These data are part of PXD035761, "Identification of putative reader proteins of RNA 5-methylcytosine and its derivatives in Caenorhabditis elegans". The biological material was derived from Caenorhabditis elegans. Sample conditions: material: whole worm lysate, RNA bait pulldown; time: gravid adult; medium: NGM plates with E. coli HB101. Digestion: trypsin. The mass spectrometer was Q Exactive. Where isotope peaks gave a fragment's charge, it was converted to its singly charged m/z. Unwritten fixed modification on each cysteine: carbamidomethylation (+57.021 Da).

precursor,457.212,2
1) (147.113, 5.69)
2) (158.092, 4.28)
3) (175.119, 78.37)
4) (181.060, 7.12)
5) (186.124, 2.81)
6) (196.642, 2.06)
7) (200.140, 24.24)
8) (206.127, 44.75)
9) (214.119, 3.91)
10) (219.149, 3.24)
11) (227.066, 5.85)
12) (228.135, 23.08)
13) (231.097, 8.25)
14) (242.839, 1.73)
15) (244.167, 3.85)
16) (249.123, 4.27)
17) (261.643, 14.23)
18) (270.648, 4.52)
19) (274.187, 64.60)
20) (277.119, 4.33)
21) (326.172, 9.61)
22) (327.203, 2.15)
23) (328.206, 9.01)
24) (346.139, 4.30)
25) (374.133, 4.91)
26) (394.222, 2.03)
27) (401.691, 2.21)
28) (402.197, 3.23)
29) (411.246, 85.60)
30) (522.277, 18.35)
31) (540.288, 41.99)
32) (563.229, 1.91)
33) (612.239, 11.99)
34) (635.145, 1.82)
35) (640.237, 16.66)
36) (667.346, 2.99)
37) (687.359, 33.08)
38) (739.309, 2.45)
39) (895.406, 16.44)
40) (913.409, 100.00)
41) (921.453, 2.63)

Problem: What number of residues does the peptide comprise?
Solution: Peptide length = 7 residues.

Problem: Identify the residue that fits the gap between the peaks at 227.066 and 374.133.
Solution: The gap amounts to 147.067; the matching residue is phenylalanine (F) at residue mass 147.068.

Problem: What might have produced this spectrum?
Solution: [-17.0265]-QDFEHVR (confidence 99%)

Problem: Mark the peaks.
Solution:
| m/z | ion |
|---|---|
| 158.092 | y1-NH3+ |
| 175.119 | y1+ |
| 227.066 | b2+ |
| 249.123 | internal FE-CO |
| 261.643 | y4-H2O++ |
| 270.648 | y4++ |
| 274.187 | y2+ |
| 277.119 | internal FE |
| 346.139 | a3+ |
| 374.133 | b3+ |
| 394.222 | y3-NH3+ |
| 401.691 | y6++ |
| 411.246 | y3+ |
| 522.277 | y4-H2O+ |
| 540.288 | y4+ |
| 612.239 | a5+ |
| 640.237 | b5+ |
| 687.359 | y5+ |
| 739.309 | b6+ |

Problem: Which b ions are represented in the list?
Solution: b2, b3, b5 and b6.

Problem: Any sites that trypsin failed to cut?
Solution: Missed cleavages: none.

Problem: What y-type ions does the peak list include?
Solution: y1, y2, y3, y4, y5 and y6.

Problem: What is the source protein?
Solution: Tight junction protein ZO-1 (zoo-1, Q8I103), residues 405 to 411.